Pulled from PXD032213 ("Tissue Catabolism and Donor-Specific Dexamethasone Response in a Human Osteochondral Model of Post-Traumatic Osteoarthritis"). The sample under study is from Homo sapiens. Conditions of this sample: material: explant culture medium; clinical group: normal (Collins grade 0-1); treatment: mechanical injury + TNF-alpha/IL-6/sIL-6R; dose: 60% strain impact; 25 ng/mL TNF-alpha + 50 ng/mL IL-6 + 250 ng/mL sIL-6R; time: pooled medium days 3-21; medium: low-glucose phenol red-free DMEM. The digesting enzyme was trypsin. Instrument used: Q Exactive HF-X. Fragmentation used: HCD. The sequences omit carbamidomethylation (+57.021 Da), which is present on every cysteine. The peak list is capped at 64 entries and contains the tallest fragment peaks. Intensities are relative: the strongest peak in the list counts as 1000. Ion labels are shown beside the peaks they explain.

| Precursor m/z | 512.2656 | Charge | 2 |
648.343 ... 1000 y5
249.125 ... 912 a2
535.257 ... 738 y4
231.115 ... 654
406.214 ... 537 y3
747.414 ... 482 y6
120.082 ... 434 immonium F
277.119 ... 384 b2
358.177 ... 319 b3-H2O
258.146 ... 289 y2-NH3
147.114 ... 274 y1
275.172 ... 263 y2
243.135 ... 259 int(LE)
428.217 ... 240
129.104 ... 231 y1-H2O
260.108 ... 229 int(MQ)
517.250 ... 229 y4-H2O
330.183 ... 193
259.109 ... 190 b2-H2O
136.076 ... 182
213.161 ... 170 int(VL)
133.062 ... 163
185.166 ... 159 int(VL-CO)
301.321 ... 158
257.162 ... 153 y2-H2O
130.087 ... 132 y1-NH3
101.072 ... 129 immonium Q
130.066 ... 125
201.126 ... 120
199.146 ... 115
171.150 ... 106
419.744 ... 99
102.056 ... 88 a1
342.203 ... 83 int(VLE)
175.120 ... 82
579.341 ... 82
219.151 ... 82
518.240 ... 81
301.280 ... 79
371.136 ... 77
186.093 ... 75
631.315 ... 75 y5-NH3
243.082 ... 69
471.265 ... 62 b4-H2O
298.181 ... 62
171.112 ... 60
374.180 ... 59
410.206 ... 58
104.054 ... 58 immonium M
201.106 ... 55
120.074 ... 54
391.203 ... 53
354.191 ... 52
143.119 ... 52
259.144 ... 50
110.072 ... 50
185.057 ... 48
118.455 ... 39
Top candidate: EFVLEMQK, probability 99%
Formula: C46H74N10O14S; Calculated mass: 1022.5107 Da; Error: +5.8 ppm; Share of listed intensity explained: 69%; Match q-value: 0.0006; Protein's organism: Homo sapiens; Observed mass: 1022.517 Da; Order not shown by the fragments: E1-F2